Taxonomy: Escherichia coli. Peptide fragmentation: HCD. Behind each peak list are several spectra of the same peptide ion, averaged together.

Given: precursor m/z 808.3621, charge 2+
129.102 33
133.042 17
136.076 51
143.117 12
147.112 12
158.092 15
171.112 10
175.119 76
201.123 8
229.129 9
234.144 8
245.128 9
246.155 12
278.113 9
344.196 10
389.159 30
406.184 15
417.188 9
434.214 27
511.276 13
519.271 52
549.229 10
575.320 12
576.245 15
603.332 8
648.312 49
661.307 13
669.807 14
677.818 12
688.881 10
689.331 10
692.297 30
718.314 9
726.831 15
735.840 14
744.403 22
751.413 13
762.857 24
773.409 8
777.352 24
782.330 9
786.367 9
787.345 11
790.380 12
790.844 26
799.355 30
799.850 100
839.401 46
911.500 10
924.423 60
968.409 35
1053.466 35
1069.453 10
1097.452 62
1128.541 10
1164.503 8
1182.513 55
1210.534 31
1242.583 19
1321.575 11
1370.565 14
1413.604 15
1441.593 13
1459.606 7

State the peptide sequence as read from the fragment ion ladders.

For precursor m/z 808.3621 and charge 2+: neutral mass 1614.710 Da.

y ions in order from the C-terminus, measured from water plus a proton (19.018):
y1 175.119: +156.101 = R
y2 246.155: +71.036 = A
y? 406.184: +160.029 = a gap that could be C + G
y? 519.271: +113.087 = L/I
y? 648.312: +129.041 = E
y? 777.352: +129.040 = E
y? 924.423: +147.071 = F
y? 1053.466: +129.043 = E
y? 1182.513: +129.047 = E
Spacing between the final y ion and MH+: 433.20 = a gap of unknown composition

b series, read from the N-terminus, starting from a proton (1.007):
b2 278.113: +277.106 = a gap that could be N + Y
b3 434.214: +156.101 = R
b5 692.297: +258.083 = tentatively E + E
b7 968.409: +276.112 = a gap that could be E + F
b8 1097.452: +129.043 = E
b9 1210.534: +113.082 = L/I
b? 1370.565: +160.031 = a gap that could be C + G
b? 1441.593: +71.028 = A
From the last b ion up to MH+ less water: 156.11 = R

Putting the steps together: [277.106]REEFEEL[160.031]AR. This is not a full sequence. L stands for leucine or isoleucine, which have the same mass.

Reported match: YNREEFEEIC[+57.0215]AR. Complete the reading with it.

YN weighs 277.106, for the gap of 277.106.
C[+57.0215] weighs 160.031, for the gap of 160.031.
Total: 1614.710 Da calculated, 1614.710 Da from the precursor.

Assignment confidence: 99%
Ions assigned:
y1	175.119
y2	246.155
y3	406.184
y4	519.271
y5	648.312
y6	777.352
y7	924.423
y8	1053.466
y9	1182.513
y10^2	669.807
y11^2	726.831
b2	278.113
b3	434.214
b5	692.297
b7	968.409
b8	1097.452
b8^2	549.229
b9	1210.534
b10	1370.565
b11	1441.593
y1-17	158.092
y2-17	229.129
y3-17	389.159
y9-18	1164.503
y10-17	1321.575
y11-17^2	718.314
b3-17	417.188
a8	1069.453
a11	1413.604
precursor-18^2	799.355
precursor-17^2	799.850
immonium C(cam)	133.042
immonium Y	136.076